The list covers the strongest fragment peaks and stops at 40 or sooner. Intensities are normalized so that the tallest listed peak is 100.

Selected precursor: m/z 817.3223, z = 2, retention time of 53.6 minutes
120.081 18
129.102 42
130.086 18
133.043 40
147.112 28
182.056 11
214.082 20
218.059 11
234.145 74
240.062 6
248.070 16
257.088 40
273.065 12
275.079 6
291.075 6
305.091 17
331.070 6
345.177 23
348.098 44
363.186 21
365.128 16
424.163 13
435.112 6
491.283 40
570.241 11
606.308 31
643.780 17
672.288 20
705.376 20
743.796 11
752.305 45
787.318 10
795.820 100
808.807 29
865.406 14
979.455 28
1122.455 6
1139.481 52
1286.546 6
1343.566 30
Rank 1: [Carbamyl]-SC[Carbamidomethyl]GFC[Carbamidomethyl]NC[Carbamidomethyl]VDKESK, probability 0.90
Chemical formula: C63H100N20O25S3 | Calculated monoisotopic mass: 1632.6331 Da | Intensity explained: 75% | Bond coverage: 12 of 12 | From protein: ShKT domain-containing protein (NEMVEDRAFT_v1g238243, A7RH73) | Residues: 60-72 | Organism: Nematostella vectensis | Neutral mass: 1632.630 Da | Residues whose order the peaks leave open: none
Peaks accounted for: 120.081: imm F, 129.102: y1-H2O, 130.086: y1-NH3, 133.043: imm C(cam), 147.112: y1, 218.059: internal C[Carbamidomethyl]G, 234.145: y2, 273.065: b2-H2O, 275.079: internal C[Carbamidomethyl]N, 291.075: b2, 345.177: y3-H2O, 348.098: b3, 363.186: y3, 365.128: internal C[Carbamidomethyl]GF, 435.112: internal C[Carbamidomethyl]NC[Carbamidomethyl], 491.283: y4, 570.241: y9^2, 606.308: y5, 643.780: y10^2, 672.288: y11^2, 705.376: y6, 743.796: y12-NH3^2, 752.305: y12^2, 808.807: parent-NH3^2, 865.406: y7, 979.455: y8, 1122.455: y9-NH3, 1139.481: y9, 1286.546: y10, 1343.566: y11

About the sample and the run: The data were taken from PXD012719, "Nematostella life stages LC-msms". Sample: Nematostella vectensis. The enzyme used for digestion was trypsin. The spectra come from Q Exactive, and fragmentation was by HCD.